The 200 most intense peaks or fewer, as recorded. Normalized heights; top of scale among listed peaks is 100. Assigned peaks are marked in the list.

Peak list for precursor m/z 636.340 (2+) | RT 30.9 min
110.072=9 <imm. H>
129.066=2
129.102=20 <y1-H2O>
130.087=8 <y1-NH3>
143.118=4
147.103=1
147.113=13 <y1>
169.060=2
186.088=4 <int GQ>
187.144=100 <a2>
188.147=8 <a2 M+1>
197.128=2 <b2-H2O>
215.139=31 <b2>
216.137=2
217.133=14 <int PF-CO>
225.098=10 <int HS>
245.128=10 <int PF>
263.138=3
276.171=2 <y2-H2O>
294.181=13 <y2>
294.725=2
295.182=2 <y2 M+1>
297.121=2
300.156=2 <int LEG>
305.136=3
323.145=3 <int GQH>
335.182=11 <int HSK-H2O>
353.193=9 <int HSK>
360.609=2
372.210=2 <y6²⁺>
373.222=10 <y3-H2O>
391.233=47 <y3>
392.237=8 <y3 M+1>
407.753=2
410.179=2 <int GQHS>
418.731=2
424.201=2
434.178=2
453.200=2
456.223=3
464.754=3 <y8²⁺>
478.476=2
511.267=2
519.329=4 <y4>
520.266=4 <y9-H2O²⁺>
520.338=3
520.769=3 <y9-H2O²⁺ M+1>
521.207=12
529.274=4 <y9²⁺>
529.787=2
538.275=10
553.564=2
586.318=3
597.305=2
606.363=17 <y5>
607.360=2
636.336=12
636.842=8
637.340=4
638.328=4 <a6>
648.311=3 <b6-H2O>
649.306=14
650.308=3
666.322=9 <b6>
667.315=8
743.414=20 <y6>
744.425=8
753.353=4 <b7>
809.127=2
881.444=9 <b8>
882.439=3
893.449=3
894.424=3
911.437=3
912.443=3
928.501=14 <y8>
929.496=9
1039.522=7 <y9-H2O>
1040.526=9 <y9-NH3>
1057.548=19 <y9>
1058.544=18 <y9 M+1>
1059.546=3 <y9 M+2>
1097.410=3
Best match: TLEGQHSKPFK
Confidence in the match: 99%
Next best: none
Monoisotopic mass: 1270.6670 Da; Intensity explained: 75%; Source protein: Serine/threonine-protein kinase 25 (STK25, O00506); Location: 234-244; Observed mass: 1270.665 Da

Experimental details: The sample was sourced from Homo sapiens. Ion dissociation was performed by HCD.